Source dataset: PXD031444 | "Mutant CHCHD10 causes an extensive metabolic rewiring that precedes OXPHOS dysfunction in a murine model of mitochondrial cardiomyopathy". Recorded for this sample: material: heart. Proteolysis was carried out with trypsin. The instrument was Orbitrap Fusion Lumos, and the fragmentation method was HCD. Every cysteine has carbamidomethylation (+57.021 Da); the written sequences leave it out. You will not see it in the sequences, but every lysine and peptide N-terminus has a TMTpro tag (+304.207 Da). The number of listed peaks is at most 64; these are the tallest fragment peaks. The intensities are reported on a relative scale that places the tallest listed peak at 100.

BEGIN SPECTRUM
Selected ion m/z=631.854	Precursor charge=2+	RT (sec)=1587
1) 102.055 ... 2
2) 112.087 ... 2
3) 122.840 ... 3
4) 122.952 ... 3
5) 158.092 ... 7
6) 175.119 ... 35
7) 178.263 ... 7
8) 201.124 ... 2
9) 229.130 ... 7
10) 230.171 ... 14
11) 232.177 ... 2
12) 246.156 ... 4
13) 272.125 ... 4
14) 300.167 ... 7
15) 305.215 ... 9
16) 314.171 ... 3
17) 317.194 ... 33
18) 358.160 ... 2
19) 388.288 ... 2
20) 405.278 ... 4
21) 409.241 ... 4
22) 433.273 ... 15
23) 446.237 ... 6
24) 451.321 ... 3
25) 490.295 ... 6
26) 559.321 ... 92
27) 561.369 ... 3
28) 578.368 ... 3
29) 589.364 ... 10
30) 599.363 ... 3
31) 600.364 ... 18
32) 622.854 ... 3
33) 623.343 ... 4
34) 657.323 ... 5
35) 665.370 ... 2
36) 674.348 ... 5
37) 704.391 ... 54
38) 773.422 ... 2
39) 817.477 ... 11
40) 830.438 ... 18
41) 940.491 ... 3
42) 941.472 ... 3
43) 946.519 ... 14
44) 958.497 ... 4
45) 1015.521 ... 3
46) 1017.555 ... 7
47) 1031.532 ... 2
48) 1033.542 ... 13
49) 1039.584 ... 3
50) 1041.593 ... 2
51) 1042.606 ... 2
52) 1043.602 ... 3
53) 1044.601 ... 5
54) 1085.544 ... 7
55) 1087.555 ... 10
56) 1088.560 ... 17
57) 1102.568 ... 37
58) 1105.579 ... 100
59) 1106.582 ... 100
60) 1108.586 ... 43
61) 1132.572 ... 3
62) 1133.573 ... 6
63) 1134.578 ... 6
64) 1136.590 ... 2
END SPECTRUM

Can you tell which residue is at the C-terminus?
R (arginine).

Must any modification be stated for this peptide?
No, there is none to report.

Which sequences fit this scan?
- QGVDIEAAR, probability 99%

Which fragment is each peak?
- immonium E, 102.055
- immonium R-NH3, 112.087
- y1-NH3, 158.092
- y1, 175.119
- y2-NH3, 229.130
- y2, 246.156
- int(GVD), 272.125
- y3-NH3, 300.167
- intact tag, 305.215
- int(IEA), 314.171
- y3, 317.194
- int(DIE), 358.160
- a1, 405.278
- b1, 433.273
- y4, 446.237
- b2, 490.295
- y5, 559.321
- a3, 561.369
- b3, 589.364
- prec-H2O++, 622.854
- prec-NH3++, 623.343
- y6-NH3, 657.323
- y6, 674.348
- b4, 704.391
- y7, 773.422
- b5, 817.477
- y8, 830.438
- b6, 946.519
- b7, 1017.555

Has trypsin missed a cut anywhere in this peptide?
No, none.

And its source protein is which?
Protein phosphatase 1 regulatory subunit 12A (Ppp1r12a, Q9DBR7), residues 162 to 170.

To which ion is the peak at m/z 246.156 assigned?
The peak at m/z 246.156 comes from y2, that is, the last 2 residues (AR), charge 1+.

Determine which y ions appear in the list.
y1, y2, y3, y4, y5, y6, y7 and y8.